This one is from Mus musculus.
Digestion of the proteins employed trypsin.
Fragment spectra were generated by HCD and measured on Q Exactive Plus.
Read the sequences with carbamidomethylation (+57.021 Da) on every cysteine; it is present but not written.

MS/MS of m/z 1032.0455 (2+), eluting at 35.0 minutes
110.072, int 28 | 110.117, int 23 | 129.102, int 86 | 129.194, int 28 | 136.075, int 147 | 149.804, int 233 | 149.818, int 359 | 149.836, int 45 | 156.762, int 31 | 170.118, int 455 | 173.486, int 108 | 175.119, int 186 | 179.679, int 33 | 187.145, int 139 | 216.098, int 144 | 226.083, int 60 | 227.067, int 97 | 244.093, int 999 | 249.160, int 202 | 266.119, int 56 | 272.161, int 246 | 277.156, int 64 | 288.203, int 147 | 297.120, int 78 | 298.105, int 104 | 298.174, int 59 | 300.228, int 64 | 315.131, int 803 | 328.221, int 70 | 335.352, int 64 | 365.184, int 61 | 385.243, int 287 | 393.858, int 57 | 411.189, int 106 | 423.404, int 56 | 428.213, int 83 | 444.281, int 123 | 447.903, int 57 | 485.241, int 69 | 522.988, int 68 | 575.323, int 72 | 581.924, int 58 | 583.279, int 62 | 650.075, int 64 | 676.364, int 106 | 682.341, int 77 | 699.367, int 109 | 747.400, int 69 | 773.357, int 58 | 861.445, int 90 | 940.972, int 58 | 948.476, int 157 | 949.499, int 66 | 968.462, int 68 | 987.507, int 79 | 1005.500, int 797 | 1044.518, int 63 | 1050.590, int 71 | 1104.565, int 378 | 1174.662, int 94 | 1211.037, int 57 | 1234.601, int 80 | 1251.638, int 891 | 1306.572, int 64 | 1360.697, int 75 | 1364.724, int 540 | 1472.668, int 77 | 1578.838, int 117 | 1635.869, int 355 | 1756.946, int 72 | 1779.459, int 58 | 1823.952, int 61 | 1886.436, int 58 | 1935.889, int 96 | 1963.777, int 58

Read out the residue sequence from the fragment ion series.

For precursor m/z 1032.0455 and charge 2+: neutral mass 2062.076 Da.

The y series is read from the C-terminus and starts from water plus a proton (19.018):
y1 175.119: +156.101 = R
y2 288.203: +113.084 = L/I
y 575.323: +287.120 = a gap consistent with T + W
y 676.364: +101.041 = T
y 747.400: +71.036 = A
y 861.445: +114.045 = N
y 948.476: +87.031 = S
y 1005.500: +57.024 = G
y 1104.565: +99.065 = V
y 1251.638: +147.073 = F
y 1364.724: +113.086 = L/I
y 1578.838: +214.114 = a gap consistent with D + V, or L/I + T
y 1635.869: +57.031 = G
Last y -> MH+ (whole peptide): 427.21 = an unresolved gap

The b series is read from the N-terminus and starts from a proton (1.007):
b2 244.093: +243.086 = a gap consistent with D + Q, or E + N, or G + W
b3 315.131: +71.038 = A
b4 428.213: +113.082 = L/I
b5 485.241: +57.028 = G
b 699.367: +214.126 = a gap consistent with L/I + T

The steps fix [243.086 Da]ALG[214.126 Da]LFVGSNAT[287.120 Da]LR, where a mass stands for residues that they leave open. Leu and Ile weigh the same, so both are written L.

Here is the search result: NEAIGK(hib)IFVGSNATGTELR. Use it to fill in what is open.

The gap of 243.086 is NE, calculated 243.086.
The gap of 214.126 is K(hib), calculated 214.132.
The gap of 287.120 is GTE, calculated 287.112.
The peptide's calculated mass is 2062.069 Da.

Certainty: 0.90
Identified fragments: {"y1": 175.119, "a2": 216.098, "b2-18": 226.083, "b2-17": 227.067, "b2": 244.093, "internal GK(hib)": 272.161, "y2": 288.203, "b3-18": 297.120, "b3-17": 298.105, "internal K(hib)I-28": 300.228, "b3": 315.131, "internal K(hib)I": 328.221, "internal IGK(hib)": 385.243, "b4-17": 411.189, "b4": 428.213, "b5": 485.241, "y5": 575.323, "y6": 676.364, "b6-17": 682.341, "b6": 699.367, "y7": 747.400, "y8": 861.445, "y9": 948.476, "y10": 1005.500, "y11": 1104.565, "y12-17": 1234.601, "y12": 1251.638, "y13": 1364.724, "y14": 1578.838, "y15": 1635.869}